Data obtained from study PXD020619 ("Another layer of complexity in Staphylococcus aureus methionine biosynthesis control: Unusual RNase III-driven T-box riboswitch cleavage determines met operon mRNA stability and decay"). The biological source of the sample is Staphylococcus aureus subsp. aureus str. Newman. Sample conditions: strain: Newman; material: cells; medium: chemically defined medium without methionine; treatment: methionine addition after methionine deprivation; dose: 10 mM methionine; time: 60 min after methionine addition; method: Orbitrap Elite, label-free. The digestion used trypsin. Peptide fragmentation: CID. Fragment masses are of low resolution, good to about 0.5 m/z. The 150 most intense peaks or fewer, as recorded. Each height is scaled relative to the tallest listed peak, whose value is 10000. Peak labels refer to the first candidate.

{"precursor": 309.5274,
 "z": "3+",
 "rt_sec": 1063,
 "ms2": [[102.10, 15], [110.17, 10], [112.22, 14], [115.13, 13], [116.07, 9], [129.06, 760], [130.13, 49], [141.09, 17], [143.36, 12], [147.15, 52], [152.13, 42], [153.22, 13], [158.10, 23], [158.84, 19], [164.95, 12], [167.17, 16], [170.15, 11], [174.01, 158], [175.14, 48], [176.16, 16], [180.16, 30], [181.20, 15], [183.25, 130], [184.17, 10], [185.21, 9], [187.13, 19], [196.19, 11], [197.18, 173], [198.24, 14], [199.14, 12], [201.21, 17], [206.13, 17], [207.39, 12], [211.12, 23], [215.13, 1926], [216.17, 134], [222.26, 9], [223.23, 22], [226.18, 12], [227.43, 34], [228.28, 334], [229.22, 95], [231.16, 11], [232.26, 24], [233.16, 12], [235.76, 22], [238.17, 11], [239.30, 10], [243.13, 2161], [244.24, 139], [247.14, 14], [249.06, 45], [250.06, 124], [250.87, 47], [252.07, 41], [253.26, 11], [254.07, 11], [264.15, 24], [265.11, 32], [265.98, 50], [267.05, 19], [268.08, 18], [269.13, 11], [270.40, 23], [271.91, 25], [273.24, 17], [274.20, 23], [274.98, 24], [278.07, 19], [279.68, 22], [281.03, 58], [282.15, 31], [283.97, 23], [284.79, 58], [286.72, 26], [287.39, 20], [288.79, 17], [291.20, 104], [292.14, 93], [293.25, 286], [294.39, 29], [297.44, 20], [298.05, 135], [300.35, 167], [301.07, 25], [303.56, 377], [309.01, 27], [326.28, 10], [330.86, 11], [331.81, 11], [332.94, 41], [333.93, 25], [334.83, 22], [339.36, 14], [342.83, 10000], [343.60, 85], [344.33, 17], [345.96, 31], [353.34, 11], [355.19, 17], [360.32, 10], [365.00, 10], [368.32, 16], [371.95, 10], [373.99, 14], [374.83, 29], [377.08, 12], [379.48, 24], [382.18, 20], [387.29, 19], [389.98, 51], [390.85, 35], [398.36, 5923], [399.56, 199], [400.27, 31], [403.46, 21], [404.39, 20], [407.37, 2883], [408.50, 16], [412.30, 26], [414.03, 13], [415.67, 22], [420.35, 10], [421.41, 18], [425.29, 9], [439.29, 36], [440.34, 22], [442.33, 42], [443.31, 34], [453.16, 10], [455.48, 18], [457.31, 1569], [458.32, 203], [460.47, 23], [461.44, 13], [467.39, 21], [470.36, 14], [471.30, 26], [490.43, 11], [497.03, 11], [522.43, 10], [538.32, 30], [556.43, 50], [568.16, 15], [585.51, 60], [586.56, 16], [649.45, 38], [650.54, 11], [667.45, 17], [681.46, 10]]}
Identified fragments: 457.31 y4, 293.25 y5++, 342.83 y6++, 407.37 y7++, 243.13 b2, 129.06 y1-H2O, 228.28 y2-H2O, 398.36 y7-H2O++, 215.13 a2, 303.56 parent-H2O+++, 458.32 y4 M+1
Best candidate: LEVKPNVK (99%)
Formula: C42H75N11O12
Precursor error: +0.8 ppm
Intensity explained: 85%
Backbone bonds with an ion: 4 of 7
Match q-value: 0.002
Species: Staphylococcus aureus